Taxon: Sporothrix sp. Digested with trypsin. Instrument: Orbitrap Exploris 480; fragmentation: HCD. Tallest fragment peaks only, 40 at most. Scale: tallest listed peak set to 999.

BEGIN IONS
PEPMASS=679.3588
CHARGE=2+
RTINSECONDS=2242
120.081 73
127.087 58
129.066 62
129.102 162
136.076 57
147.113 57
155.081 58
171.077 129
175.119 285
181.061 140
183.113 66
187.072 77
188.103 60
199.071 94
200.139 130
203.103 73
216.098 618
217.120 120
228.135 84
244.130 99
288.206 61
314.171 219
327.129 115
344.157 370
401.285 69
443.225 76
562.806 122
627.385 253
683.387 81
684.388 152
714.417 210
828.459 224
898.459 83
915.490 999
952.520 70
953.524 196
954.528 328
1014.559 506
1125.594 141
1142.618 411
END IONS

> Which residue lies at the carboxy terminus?
Arginine, written R.

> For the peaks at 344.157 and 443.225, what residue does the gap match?
The observed gap, 99.068, agrees with the residue mass of valine (V), 99.068.

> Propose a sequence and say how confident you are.
SQQVSNSPELIR
Reliability: 99%
Could also be: none in contention

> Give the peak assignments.
175.12 y1, 188.10 a2, 199.07 b2-NH3, 200.14 int QV-CO, 216.10 b2, 228.14 int QV, 288.21 y2, 327.13 b3-NH3, 344.16 b3, 401.29 y3, 443.23 b4, 562.81 y10-H2O^2, 627.39 y5, 714.42 y6, 828.46 y7, 898.46 y8-NH3, 915.49 y8, 1014.56 y9, 1125.59 y10-NH3, 1142.62 y10

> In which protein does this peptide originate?
Acetyl-CoA hydrolase (ACH1, A0ABP0CTB5, Sporothrix eucalyptigena), residues 351 to 362.

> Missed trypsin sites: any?
Zero.

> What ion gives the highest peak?
The ion observed at m/z 915.490 is y8. It represents the last 8 residues (SNSPELIR), charge 1+.